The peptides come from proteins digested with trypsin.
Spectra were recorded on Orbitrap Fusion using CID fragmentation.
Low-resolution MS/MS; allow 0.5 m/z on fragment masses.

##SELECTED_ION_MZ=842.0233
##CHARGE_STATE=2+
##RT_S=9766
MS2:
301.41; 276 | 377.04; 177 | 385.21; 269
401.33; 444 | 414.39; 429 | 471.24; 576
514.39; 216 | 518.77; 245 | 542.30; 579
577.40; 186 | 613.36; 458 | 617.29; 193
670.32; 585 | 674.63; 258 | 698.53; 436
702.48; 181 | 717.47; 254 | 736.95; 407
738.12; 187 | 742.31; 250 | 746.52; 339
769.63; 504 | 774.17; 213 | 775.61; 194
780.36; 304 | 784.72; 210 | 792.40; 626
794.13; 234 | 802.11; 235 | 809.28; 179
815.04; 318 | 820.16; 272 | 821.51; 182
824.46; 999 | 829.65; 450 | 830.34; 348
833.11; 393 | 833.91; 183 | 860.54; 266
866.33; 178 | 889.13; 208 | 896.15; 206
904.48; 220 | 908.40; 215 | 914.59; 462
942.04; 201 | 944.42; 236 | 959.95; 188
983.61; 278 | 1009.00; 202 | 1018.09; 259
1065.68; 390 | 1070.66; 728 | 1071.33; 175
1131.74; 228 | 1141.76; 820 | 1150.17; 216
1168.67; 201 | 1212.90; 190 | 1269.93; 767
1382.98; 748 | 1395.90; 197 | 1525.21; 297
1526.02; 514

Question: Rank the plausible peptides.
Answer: [TMT6plex]-ALGAAGVATLVELLR (confidence 0.99)

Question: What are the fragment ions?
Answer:
301.41  b1
401.33  y3
414.39  b2
471.24  b3
514.39  a4
542.30  b4
613.36  b5
670.32  b6
742.31  y6
769.63  b7
833.11  p-H2O^2
914.59  y8
1070.66  y10
1141.76  y11
1212.90  y12
1269.93  y13
1382.98  y14
1395.90  b13